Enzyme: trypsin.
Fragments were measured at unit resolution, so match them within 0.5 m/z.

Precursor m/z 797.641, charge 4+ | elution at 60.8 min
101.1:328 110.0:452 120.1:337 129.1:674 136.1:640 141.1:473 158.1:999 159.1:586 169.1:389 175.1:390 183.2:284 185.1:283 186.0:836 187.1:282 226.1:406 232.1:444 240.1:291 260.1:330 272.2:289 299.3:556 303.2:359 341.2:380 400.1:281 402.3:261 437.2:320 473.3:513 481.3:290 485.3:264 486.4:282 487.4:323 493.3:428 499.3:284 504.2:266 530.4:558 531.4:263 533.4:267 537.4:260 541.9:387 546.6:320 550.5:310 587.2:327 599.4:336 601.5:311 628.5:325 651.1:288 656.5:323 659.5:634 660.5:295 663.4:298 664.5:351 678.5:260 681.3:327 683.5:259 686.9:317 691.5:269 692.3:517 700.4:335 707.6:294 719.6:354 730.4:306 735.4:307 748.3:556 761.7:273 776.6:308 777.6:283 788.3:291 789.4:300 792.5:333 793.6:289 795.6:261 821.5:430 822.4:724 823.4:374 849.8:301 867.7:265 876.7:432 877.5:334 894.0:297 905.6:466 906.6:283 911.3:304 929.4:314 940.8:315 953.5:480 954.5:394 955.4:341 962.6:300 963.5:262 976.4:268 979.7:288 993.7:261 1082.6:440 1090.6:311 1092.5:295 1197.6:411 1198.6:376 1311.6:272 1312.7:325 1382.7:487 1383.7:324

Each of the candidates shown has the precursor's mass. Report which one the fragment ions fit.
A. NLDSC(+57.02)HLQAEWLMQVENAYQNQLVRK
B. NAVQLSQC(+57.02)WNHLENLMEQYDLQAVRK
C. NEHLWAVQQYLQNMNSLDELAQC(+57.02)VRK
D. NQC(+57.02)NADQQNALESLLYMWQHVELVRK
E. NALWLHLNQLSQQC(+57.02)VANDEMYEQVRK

Option E. Totals of matched b and y ions: 5 for A, 8 for B, 6 for C, 6 for D and 25 for E.

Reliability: 99%
Marked peaks: 110.0: immonium H | 129.1: y1-H2O | 136.1: immonium Y | 158.1: a2 | 186.0: b2 | 299.3: b3 | 303.2: y2 | 402.3: y3 | 485.3: b4 | 530.4: y4 | 531.4: y4 M+1 | 659.5: y5 | 660.5: y5 M+1 | 735.4: b6 | 821.5: y13++ | 822.4: y6 | 823.4: y6 M+1 | 953.5: y7 | 962.6: b8 | 1082.6: y8 | 1090.6: b9 | 1197.6: y9 | 1198.6: y9 M+1 | 1311.6: y10 | 1382.7: y11 | 1383.7: y11 M+1